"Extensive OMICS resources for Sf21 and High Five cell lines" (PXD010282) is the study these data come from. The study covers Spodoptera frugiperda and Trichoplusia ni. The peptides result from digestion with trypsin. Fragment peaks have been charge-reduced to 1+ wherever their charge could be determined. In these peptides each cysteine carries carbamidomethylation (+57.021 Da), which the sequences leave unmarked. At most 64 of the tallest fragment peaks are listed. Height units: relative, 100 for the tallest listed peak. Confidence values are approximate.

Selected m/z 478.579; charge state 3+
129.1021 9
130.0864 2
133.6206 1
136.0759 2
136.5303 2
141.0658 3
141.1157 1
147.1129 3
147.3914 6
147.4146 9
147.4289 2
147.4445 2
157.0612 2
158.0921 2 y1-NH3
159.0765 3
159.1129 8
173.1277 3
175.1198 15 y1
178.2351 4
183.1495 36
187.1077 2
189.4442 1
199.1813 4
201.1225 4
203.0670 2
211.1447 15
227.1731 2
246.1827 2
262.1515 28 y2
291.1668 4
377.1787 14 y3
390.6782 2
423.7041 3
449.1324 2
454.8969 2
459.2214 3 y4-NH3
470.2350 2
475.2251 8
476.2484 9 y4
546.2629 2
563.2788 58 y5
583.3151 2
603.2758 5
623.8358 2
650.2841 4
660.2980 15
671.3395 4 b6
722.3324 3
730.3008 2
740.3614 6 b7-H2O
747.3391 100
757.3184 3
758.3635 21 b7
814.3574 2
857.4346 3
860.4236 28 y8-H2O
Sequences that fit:
1. KQLEGDSLSVDSR, near certain
Modifications: none | Share of listed intensity explained: 39% | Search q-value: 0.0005 | Protein: Small glutamine-rich tetratricopeptide repeat-containing protein alpha-like (LOC113499301, A0A7E5W4H2) | Protein positions: 17-29 | Taxon: Trichoplusia ni